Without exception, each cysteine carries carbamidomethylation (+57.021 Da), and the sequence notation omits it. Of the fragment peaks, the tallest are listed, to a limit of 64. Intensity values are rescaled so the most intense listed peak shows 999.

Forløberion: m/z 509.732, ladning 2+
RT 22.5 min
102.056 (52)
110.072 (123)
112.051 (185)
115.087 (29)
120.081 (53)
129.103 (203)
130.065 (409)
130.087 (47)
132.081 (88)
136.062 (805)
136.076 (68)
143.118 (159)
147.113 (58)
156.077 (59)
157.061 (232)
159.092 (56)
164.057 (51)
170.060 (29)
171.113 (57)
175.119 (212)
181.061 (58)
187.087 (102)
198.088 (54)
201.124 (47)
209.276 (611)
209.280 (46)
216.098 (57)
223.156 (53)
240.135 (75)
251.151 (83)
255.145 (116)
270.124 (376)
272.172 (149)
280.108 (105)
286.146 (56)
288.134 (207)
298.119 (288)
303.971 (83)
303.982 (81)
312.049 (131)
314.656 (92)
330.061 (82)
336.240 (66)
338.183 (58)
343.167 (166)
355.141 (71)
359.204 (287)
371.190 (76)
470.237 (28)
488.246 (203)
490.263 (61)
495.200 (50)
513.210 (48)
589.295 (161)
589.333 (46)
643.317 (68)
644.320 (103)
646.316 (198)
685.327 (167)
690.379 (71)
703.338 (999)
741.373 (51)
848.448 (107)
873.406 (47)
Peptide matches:
* EWGGTESPR [firm]
Modified residues: none
Elemental formula: C43H63N13O16
Calculated mass: 1017.4516 Da
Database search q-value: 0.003
Neutral mass: 1017.449 Da
Residues whose order the peaks leave open: E1-W2
Explained peaks: 703.338: y_7, 298.119: b_2-H2O, 359.204: y_3, 175.119: y_1, 288.134: a_2, 488.246: y_4, 646.316: y_6, 685.327: y_7-H2O, 343.167: y_7-H2O++, 589.295: y_5, 272.172: y_2, 255.145: y_2-NH3, 314.656: y_6-H2O++, 355.141: b_3-H2O, 216.098: internal GGT, 159.092: imm(W), 286.146: y_5-H2O++, 198.088: internal GGT-H2O, 102.056: a_1, 513.210: b_5-H2O, 470.237: y_4-H2O

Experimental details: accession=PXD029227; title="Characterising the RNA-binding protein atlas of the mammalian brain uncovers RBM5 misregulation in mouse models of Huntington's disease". This sample is of Mus musculus origin. Experimental condition: material: brain hemisphere dissociated cells; genotype: wild type (R6/2 littermate); treatment: UV cross-linked (254 nm); extract: oligo(dT) pull-down of RNA-bound peptides; method: Q Exactive HF, C18 nanoLC, DDA. The digestion used trypsin. Ions fragmented via HCD.